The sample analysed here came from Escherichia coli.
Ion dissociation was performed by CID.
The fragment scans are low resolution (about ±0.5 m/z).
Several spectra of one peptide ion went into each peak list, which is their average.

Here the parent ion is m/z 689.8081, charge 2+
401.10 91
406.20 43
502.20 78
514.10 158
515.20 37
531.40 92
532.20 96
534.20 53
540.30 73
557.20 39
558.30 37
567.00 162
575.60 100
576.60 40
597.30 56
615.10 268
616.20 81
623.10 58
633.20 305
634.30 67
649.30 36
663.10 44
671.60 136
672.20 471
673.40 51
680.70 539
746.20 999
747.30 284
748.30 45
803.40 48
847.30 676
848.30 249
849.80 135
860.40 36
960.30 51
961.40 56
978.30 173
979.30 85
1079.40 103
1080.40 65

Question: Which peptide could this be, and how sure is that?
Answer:
* DLATMTPDQAC(cam)R, probability 0.99

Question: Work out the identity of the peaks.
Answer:
406.20	y3
534.20	y4
649.30	y5
746.20	y6
847.30	y7
978.30	y8
1079.40	y9
540.30	y9++
575.60	y10++
401.10	b4
532.20	b5
633.20	b6
960.30	y8-H2O
961.40	y8-NH3
514.10	b5-H2O
680.70	precursor-H2O++
515.20	b5-H2O iso1
634.30	b6 iso1
747.30	y6 iso1
848.30	y7 iso1
979.30	y8 iso1
1080.40	y9 iso1